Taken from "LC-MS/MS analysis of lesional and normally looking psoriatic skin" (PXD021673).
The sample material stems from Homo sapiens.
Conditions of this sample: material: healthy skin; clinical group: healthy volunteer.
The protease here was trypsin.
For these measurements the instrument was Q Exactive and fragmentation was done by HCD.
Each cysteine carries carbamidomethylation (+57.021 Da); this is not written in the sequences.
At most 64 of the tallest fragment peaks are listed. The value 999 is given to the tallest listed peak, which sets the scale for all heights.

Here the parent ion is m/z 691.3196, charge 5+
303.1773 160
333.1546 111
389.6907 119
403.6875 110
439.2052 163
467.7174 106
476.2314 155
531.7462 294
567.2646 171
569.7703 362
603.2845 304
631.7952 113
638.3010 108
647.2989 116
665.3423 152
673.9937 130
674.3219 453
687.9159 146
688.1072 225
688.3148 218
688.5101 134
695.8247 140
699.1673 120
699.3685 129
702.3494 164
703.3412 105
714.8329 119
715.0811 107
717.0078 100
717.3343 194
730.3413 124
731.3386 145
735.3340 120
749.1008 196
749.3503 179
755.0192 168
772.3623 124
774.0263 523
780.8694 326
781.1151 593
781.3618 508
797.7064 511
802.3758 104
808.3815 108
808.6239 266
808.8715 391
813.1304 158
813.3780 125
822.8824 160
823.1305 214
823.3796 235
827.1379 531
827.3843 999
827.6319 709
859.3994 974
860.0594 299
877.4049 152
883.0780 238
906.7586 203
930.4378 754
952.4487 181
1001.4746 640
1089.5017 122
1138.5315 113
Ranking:
#1 FGQGAHHAAGQAGNEAGRFGQGAHHAAGQAGNEAGR, confident
Modifications: none; Precursor mass error: -4.3 ppm; Matched intensity: 47%; Cleavages seen: 20 of 35; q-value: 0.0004; Protein match: Suprabasin (SBSN, Q6UWP8); Taxon: Homo sapiens; Neutral mass: 3451.562 Da; Stretches of unproven order: F1-Q3, G4-H6, A16-A23, G31-E33, A34-R36
Fragment ions: 303.1773 y3, 333.1546 b3, 403.6875 b8++, 439.2052 b9++, 467.7174 b10++, 531.7462 b11++, 567.2646 b12++, 569.7703 y12++, 603.2845 y6, 638.3010 y13++, 673.9937 y21+++, 674.3219 y7, 687.9159 p-NH3^5, 717.0078 y22+++, 735.3340 b7, 755.0192 y23+++, 772.3623 b24+++, 774.0263 y24+++, 797.7064 y25+++, 802.3758 y8, 859.3994 y9, 877.4049 b9, 883.0780 y28+++, 906.7586 y29+++, 930.4378 y10, 952.4487 y30+++, 1001.4746 y11, 1089.5017 b23++, 1138.5315 y12